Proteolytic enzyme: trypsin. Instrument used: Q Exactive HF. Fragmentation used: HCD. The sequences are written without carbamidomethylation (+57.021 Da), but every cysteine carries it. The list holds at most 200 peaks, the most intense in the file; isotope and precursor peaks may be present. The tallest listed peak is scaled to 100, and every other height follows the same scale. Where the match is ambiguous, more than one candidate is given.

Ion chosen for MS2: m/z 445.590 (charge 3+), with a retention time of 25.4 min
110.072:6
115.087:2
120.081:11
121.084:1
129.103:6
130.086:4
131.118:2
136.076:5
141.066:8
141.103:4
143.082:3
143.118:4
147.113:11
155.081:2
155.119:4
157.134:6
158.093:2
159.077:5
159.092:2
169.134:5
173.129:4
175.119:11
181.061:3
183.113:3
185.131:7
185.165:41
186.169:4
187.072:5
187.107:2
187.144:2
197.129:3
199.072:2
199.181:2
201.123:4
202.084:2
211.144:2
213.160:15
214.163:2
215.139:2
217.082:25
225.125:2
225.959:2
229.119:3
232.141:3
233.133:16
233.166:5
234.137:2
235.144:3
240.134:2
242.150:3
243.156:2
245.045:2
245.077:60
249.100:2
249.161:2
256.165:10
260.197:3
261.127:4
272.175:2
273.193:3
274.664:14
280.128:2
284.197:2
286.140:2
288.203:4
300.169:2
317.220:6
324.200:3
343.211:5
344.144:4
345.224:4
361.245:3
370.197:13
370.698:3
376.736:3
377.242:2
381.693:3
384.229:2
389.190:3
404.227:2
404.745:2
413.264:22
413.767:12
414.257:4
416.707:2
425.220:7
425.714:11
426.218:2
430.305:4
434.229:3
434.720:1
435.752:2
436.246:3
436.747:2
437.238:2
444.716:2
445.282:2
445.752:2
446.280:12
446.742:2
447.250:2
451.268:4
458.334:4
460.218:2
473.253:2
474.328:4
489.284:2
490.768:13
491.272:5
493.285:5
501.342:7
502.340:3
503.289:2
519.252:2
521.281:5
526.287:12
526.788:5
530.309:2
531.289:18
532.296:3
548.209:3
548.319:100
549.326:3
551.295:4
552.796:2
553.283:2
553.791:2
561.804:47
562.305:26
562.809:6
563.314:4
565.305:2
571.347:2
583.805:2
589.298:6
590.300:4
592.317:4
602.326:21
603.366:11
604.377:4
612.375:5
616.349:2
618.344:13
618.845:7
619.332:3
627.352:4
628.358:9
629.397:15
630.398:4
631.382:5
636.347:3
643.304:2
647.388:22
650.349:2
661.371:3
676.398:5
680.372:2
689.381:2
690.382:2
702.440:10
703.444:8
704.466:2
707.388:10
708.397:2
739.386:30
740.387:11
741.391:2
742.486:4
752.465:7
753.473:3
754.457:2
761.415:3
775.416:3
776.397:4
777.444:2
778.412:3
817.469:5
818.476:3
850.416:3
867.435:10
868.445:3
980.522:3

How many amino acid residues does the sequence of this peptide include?
Its length is 13 residues.

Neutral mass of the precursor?
With 1.00728 as the proton mass, (m/z − 1.00728) × 3 = 1333.748 Da.

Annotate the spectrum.
110.072: H immonium; 158.093: y1-17; 175.119: y1; 185.165: a2; 186.169: a2 iso1; 213.160: b2; 214.163: b2 iso1; 232.141: y2; 256.165: LAA internal; 284.197: b3; 345.224: y3; 370.197: y7^2; 370.698: y7^2 iso1; 425.220: y8-18^2; 425.714: y8-17^2; 426.218: y8-17^2 iso1; 434.229: y8^2; 490.768: y9^2; 491.272: y9^2 iso1; 526.287: y10^2; 526.788: y10^2 iso1; 531.289: y5; 532.296: y5 iso1; 552.796: y11-18^2; 561.804: y11^2; 562.305: y11^2 iso1; 562.809: y11^2 iso2; 563.314: y11^2 iso3; 602.326: y6; 618.344: y12^2; 618.845: y12^2 iso1; 739.386: y7; 740.387: y7 iso1; 741.391: y7 iso2; 850.416: y8-17; 867.435: y8; 868.445: y8 iso1; 980.522: y9

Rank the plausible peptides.
VLAALQHAGELGR (99%)
Probable co-eluting peptide: ADVELTLK (2+), giving 147.113: y1; 187.072: b2; 260.197: y2; 286.140: b3; 361.245: y3; 474.328: y4; 702.440: y6; 817.469: y7